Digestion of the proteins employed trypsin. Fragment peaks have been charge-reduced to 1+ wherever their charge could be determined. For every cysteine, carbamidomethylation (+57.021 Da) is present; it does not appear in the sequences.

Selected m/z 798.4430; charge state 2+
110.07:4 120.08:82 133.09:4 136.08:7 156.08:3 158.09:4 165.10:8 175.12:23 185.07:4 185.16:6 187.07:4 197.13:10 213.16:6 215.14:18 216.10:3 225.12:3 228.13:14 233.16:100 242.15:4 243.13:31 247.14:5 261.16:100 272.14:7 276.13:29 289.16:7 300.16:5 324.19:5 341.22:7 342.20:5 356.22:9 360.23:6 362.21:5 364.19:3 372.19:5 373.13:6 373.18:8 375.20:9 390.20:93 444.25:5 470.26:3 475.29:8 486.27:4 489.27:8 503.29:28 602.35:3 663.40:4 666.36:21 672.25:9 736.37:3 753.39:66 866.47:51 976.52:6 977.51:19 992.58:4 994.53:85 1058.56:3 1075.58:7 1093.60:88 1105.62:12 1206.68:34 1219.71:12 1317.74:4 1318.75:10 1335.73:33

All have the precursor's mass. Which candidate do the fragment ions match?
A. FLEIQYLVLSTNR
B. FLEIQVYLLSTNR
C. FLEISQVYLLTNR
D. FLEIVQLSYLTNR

Answer: D
Tally of matched b and y ions: 8 for A, 9 for B, 8 for C and 13 for D.

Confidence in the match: very strong
Annotation:
120.08	Imm-F
136.08	Imm-Y
158.09	y1-NH3+
175.12	y1+
185.16	int. IV-CO
197.13	int. LT-H2O
213.16	int. IV
215.14	int. LT
216.10	int. TN
225.12	int. LE-H2O
228.13	int. VQ
233.16	a2+
242.15	int. QL
243.13	int. LE
261.16	b2+
272.14	y2-NH3+
289.16	y2+
324.19	int. EIV-H2O
341.22	int. IVQ
342.20	int. EIV
356.22	int. LEI
362.21	a3+
364.19	int. LSY
372.19	b3-H2O+
373.18	y3-NH3+
390.20	b3+
470.26	int. EIVQ
475.29	a4+
486.27	y4-NH3+
503.29	b4+
602.35	b5+
666.36	y5+
736.37	y6-NH3+
753.39	y6+
866.47	y7+
976.52	y8-H2O+
977.51	y8-NH3+
994.53	y8+
1075.58	b9-H2O+
1093.60	b9+
1206.68	b10+
1335.73	y11+